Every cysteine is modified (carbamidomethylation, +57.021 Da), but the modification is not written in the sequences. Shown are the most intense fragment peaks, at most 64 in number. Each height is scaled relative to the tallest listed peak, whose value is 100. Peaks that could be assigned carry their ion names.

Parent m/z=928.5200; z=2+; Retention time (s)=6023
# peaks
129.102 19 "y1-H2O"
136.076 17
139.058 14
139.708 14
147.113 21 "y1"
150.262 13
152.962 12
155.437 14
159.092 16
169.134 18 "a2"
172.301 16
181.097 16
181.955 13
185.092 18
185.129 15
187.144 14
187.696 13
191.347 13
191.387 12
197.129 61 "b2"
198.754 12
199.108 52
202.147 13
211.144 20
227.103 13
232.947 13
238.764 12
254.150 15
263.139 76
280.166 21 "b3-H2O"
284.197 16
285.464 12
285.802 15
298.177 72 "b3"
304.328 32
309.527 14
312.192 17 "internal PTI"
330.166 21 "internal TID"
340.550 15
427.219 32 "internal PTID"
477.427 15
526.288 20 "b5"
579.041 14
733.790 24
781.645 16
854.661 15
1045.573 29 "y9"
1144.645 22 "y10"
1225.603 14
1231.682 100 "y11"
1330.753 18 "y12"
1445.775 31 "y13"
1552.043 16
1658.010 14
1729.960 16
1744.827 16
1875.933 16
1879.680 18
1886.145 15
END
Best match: VPTIDVSVVDLTVELEK (99%)
Chemical formula: C83H142N18O29
Calculated monoisotopic mass: 1855.0190 Da
Mass error: +3.5 ppm
Share of listed intensity explained: 39%
Bond coverage: 8 of 16
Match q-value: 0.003

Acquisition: The proteins had been digested by trypsin. These spectra were measured on Q Exactive.